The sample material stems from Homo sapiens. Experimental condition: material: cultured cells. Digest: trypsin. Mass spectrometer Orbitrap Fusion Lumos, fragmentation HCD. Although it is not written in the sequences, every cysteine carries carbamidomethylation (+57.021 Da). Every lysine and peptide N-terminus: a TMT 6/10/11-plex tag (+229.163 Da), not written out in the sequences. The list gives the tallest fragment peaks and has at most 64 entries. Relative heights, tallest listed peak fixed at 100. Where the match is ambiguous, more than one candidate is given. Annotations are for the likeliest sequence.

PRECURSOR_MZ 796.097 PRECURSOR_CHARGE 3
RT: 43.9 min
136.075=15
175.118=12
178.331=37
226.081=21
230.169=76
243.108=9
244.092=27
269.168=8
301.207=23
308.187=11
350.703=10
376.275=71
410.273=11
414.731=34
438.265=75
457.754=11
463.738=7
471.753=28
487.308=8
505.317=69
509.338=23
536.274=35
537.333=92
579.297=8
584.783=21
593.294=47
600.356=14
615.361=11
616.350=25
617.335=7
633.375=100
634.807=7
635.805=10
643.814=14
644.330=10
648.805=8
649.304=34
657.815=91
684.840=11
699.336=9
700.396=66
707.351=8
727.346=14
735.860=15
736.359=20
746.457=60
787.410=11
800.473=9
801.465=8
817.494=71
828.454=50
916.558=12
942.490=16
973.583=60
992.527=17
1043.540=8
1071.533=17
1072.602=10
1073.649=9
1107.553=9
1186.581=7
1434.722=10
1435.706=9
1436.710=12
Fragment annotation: 376.275 [y1] | 505.317 [y2] | 633.375 [y3] | 746.457 [y4] | 817.494 [y5] | 916.558 [y6] | 973.583 [y7] | 1043.540 [y16^2] | 301.207 [b1] | 438.265 [b2] | 537.333 [b3] | 269.168 [b3^2] | 700.396 [b4] | 350.703 [b4^2] | 828.454 [b5] | 414.731 [b5^2] | 942.490 [b6] | 471.753 [b6^2] | 1071.533 [b7] | 536.274 [b7^2] | 593.294 [b8^2] | 657.815 [b9^2] | 707.351 [b10^2] | 735.860 [b11^2] | 487.308 [y2-H2O] | 615.361 [y3-H2O] | 616.350 [y3-NH3] | 308.187 [y3-H2O^2] | 800.473 [y5-NH3] | 584.783 [b8-NH3^2] | 648.805 [b9-H2O^2] | 649.304 [b9-NH3^2] | 727.346 [b11-NH3^2] | 410.273 [a2] | 509.338 [a3] | 226.081 [int(NE-H2O)] | 243.108 [int(QN)] | 244.092 [int(NE)] | 136.075 [Y immonium] | 230.169 [cleaved tag] | 736.359 [b11^2 isotope]
Candidate: AHVYQNENEVGVAIQEK (near certain, 99%)
Modified residues: only the fixed ones; Molecular formula: C99[13C]8H170N26[15N]2O33; Theoretical neutral mass: 2385.2694 Da; Intensity explained: 84%; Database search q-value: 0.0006; Protein's organism: Homo sapiens; Measured neutral mass: 2385.269 Da; Termini: one end was not made by the enzyme